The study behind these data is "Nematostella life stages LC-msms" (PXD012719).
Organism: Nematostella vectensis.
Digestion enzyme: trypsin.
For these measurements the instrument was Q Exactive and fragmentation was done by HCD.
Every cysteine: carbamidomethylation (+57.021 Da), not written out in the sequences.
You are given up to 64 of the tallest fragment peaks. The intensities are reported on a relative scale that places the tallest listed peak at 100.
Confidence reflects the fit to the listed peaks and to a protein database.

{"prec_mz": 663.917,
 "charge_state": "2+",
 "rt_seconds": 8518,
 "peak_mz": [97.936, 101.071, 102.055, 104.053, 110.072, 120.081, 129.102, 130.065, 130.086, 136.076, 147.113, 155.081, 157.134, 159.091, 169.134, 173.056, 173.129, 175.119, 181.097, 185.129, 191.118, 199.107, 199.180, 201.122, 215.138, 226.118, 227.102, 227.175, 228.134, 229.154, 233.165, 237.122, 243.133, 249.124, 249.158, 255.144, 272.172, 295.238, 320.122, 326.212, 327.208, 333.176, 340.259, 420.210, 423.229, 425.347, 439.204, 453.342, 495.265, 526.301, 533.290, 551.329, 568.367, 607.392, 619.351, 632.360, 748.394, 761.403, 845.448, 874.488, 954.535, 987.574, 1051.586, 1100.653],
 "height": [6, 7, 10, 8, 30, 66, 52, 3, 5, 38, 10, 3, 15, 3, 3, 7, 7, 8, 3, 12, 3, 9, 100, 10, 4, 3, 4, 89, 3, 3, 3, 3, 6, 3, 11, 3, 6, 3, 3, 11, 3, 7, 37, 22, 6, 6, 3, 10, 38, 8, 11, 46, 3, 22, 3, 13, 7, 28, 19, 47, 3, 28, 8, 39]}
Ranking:
1. LILLLEVLSGEK	0.99
Mods: none | Chemical formula: C62H111N13O18 | Calculated mass: 1325.8170 Da | Share of listed intensity explained: 54% | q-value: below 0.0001 | Neutral mass: 1325.819 Da | Residues whose order the peaks leave open: G10-E11
Interpreted peaks: 199.180: a2+, 227.175: b2+, 129.102: y1-H2O+, 874.488: y8+, 1100.653: y10+, 340.259: b3+, 987.574: y9+, 761.403: y7+, 420.210: y4+, 632.360: y6+, 533.290: y5+, 453.342: b4+, 201.122: int. LS, 147.113: y1+, 102.055: imm E, 333.176: y3+, 173.129: int. LS-CO, 243.133: int. LE, 425.347: a4+, 130.086: y1-NH3+, 215.138: int. LE-CO